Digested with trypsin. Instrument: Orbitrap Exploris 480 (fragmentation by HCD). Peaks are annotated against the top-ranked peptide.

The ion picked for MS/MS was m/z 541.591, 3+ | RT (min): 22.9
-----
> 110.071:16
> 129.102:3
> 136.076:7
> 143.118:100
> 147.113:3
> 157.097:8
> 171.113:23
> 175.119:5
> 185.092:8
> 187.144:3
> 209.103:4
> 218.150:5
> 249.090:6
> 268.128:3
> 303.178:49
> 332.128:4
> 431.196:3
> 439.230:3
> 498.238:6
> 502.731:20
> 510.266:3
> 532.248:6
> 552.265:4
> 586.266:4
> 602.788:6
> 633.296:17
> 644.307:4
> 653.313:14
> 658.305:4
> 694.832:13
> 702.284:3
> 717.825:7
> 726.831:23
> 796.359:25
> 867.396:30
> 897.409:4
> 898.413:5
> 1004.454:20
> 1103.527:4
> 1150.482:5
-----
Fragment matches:
m/z 143.118: a2
m/z 303.178: y2
m/z 867.396: y7
m/z 796.359: y6
m/z 171.113: b2
m/z 726.831: y12++
m/z 1004.454: y8
m/z 502.731: y8++
m/z 633.296: y5
m/z 110.071: H immonium
m/z 653.313: y11++
m/z 694.832: y12-CH4SO++
m/z 136.076: Y immonium
m/z 717.825: y12-H2O++
m/z 602.788: y10++
m/z 532.248: y4
m/z 249.090: int(M(ox)T)
m/z 175.119: y1
m/z 1103.527: y9
m/z 552.265: y9++
m/z 209.103: int(HA)
m/z 644.307: y11-H2O++
m/z 439.230: int(TTVH)
Best candidate: GLM(ox)TTVHAYTNDQR
Reliability: 0.99
Mods: oxidation on M3 | Theoretical neutral mass: 1621.7519 Da | Explained intensity: 85% | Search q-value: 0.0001 | Protein: Glyceraldehyde-3-phosphate dehydrogenase (gap, A0A2A2UIN4) | Location: 174-187 | Taxon: Streptomyces albidoflavus | Precursor neutral mass: 1621.751 Da | Residues the ladder does not order: G1-L2, N11-D12